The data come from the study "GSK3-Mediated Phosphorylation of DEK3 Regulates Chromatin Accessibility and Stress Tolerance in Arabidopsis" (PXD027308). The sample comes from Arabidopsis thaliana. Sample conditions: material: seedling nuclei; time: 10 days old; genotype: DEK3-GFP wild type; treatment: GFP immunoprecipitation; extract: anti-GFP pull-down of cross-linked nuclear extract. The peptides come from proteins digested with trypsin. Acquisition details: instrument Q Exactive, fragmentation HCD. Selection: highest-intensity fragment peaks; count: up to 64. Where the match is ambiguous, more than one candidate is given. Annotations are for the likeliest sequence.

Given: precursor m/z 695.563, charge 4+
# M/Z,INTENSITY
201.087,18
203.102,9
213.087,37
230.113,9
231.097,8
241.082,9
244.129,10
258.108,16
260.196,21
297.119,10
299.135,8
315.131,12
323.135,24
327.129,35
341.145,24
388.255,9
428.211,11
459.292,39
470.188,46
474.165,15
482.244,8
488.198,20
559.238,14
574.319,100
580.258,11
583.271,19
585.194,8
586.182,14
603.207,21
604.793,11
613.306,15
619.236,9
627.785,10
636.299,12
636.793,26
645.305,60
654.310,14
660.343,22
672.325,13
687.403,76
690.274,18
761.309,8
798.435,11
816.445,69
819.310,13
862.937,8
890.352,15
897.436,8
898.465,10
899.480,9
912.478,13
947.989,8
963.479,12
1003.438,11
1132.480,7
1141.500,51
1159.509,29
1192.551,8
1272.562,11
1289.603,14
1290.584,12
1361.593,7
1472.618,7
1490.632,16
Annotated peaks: 201.09 internal AE; 203.10 a2; 213.09 b2-H2O; 230.11 internal TQ; 231.10 b2; 244.13 internal KD; 258.11 internal QE; 260.20 y2; 315.13 internal DAQ; 327.13 internal PDN; 341.15 b3-H2O; 388.26 y3; 428.21 internal IDAQ; 459.29 y4; 470.19 b4-H2O; 474.17 internal PDNM(+15.99); 482.24 y8^2+; 488.20 b4; 574.32 y5; 580.26 b10^2+; 583.27 b5-H2O; 603.21 internal PDNM(+15.99)E; 613.31 y11-CH4SO^2+; 636.30 y11-H2O^2+; 636.79 y11-NH3^2+; 645.31 y11^2+; 654.31 b6-H2O; 672.33 b6; 687.40 y6; 798.44 y7-H2O; 816.45 y7; 897.44 b8-H2O; 899.48 y8-CH4SO; 963.48 y8; 1141.50 b10-H2O; 1159.51 b10; 1192.55 y10; 1289.60 y11; 1361.59 b12; 1472.62 b13-H2O; 1490.63 b13
Peptide candidates:
#1 ETQELAKDEDMAEPDNM(+15.99)EIDAQIK (prob. 99%)
PTMs: oxidation on M17; Bond coverage: 14 of 23; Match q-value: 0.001; Precursor neutral mass: 2778.223 Da